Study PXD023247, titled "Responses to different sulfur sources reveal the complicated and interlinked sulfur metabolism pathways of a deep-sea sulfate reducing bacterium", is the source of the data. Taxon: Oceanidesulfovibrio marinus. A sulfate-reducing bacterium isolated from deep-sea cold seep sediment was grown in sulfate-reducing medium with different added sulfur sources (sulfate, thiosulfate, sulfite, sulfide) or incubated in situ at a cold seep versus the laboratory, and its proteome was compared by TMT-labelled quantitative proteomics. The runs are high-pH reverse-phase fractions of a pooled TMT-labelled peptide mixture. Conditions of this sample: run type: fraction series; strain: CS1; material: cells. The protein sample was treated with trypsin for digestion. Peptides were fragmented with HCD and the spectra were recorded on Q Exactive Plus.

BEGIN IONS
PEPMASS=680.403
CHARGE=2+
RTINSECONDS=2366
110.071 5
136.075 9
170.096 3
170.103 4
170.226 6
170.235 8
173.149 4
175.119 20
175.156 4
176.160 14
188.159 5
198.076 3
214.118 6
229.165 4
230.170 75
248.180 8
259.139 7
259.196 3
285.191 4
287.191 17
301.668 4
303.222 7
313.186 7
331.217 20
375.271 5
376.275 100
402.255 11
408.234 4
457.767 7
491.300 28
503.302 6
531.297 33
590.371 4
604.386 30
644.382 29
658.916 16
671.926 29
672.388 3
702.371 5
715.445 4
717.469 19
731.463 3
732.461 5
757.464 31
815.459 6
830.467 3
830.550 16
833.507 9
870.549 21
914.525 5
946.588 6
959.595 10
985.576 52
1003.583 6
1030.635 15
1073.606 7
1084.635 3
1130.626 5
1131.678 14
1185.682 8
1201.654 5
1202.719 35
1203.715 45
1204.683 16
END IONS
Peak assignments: [(175.119, "y1+"), (230.170, "whole tag"), (259.139, "y2-NH3+"), (259.196, "a1+"), (287.191, "b1+"), (702.371, "b5+"), (715.445, "y7+"), (815.459, "b6+"), (914.525, "b7+"), (1073.606, "y10+"), (1084.635, "b9+"), (1185.682, "b10+")]
Suggested sequence: [TMT6plex]-GPFNGIVAVTR (99%)
Modifications: a TMT 6/10/11-plex tag on the N-terminus
Monoisotopic mass: 1358.7873 Da
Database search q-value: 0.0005
Protein's organism: Oceanidesulfovibrio marinus
Measured neutral mass: 1358.791 Da
Order not fixed by the main ion series: P2-N4, A8-V9
Probable co-eluting peptide: [TMT6plex]-TAELLIDK[TMT6plex], 2+, precursor 680.93. Ions: y1+ 376.275, b2+ 402.255, y2+ 491.300, b3+ 531.297, y3+ 604.386, b4+ 644.382, y4+ 717.469, b5+ 757.464, y5+ 830.550, b6+ 870.549, y6+ 959.595, b7+ 985.576, y7+ 1030.635